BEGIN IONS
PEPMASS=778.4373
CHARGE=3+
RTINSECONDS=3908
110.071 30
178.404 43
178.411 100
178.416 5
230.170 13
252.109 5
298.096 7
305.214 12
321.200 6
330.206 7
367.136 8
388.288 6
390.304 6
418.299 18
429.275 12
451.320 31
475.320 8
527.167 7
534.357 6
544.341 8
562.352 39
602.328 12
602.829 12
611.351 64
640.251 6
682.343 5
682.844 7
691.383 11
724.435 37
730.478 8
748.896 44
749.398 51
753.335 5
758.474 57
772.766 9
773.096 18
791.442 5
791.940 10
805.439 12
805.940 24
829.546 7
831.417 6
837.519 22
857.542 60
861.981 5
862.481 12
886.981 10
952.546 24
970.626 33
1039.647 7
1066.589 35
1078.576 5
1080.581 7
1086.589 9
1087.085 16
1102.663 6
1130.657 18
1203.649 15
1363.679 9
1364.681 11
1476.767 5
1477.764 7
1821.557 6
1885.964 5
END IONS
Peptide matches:
#1 [+304.2071]-LGSPVVLC[+57.0215]HNDLLC[+57.0215]K[+304.2071], very strong
Precursor mass error: +0.4 ppm | Cleavages seen: 13 of 14 | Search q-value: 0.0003 | Protein match: Ethanolamine kinase 1 (ETNK1, Q9HBU6) | Protein positions: 300-314 | Specificity: one end was not made by the enzyme
Matched peaks: imm H at 110.071 | int(HN) at 252.109 | int(C[+57.0215]H) at 298.096 | tag ion at 305.214 | int(HND) at 367.136 | a1 at 390.304 | b1 at 418.299 | y1 at 451.320 | b2 at 475.320 | int(C[+57.0215]HND) at 527.167 | a3 at 534.357 | b3-H2O at 544.341 | b3 at 562.352 | y7++ at 602.328 | y7++ 13C at 602.829 | y2 at 611.351 | y8++ at 682.343 | y8++ 13C at 682.844 | b10++ at 691.383 | y3 at 724.435 | a5 at 730.478 | b11++ at 748.896 | b11++ 13C at 749.398 | b5 at 758.474 | parent-NH3+++ at 772.766 | parent-NH3+++ 13C at 773.096 | b12++ at 805.439 | a6 at 829.546 | y4 at 837.519 | b6 at 857.542 | b13++ at 861.981 | y5 at 952.546 | b7 at 970.626 | y6 at 1066.589 | a8 at 1102.663 | b8 at 1130.657 | y7 at 1203.649 | y8 at 1363.679 | y8 13C at 1364.681 | y9 at 1476.767 | y9 13C at 1477.764

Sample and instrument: Organism(s): Homo sapiens. Experimental condition: strain: HCT116; material: cell lysate; extract: soluble fraction after 48-58 °C heat gradient; multiplexed treatments: water control, O-acetyl-ADP-ribose, ADP-ribose, nicotinamide, NAD, AMP (1 mM each). Proteolysis was carried out with trypsin. MS2 spectra: HCD, acquired on Orbitrap Fusion Lumos.